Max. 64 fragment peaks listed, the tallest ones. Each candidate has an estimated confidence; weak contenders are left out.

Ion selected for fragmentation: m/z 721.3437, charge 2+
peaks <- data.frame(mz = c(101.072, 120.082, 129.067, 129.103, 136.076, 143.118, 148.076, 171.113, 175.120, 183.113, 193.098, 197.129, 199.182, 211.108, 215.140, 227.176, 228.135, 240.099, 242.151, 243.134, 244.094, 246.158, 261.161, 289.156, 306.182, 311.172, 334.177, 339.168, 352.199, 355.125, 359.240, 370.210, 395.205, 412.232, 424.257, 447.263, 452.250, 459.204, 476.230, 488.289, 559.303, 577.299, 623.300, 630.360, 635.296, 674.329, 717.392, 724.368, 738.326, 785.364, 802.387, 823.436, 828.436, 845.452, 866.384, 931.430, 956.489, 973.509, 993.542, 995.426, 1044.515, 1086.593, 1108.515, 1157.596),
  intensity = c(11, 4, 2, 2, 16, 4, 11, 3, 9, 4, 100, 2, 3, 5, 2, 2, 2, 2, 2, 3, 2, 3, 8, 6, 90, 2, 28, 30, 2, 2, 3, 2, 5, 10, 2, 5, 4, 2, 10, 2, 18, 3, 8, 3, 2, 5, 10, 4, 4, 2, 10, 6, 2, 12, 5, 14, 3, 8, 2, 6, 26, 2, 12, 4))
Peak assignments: 101.072 = immonium Q, 120.082 = immonium F, 136.076 = immonium Y, 175.120 = y1, 193.098 = a1, 199.182 = int LL-CO, 215.140 = int LE-CO, 227.176 = int LL, 243.134 = int LE, 244.094 = int QD, 306.182 = a2, 334.177 = b2, 412.232 = y4-CH4SO, 447.263 = b3, 459.204 = y4-NH3, 476.230 = y4, 559.303 = y5-CH4SO, 623.300 = y5, 674.329 = y6-CH4SO, 738.326 = y6, 802.387 = y7-CH4SO, 866.384 = y7, 931.430 = y8-CH4SO, 995.426 = y8, 1044.515 = y9-CH4SO, 1108.515 = y9, 1157.596 = y10-CH4SO
Interpretation: [Carbamidomethyl]-YLLEQDFPGM[Oxidation]R (moderate) / [Carbamidomethyl]-YLLEQDFP[Oxidation]GMR (very low)

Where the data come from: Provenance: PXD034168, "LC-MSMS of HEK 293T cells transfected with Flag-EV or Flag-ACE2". Derived from Homo sapiens. Affinity purification–mass spectrometry to identify proteins interacting with the SARS-CoV-2 entry receptor ACE2. HEK293T cells were transfected with Flag-tagged ACE2 or Flag empty vector, lysates were immunoprecipitated with anti-FLAG beads, and the whole gel lane was analysed in two replicates per condition. Proteins were cut into peptides with trypsin. Peptides were fragmented with HCD and the spectra were recorded on Q Exactive HF.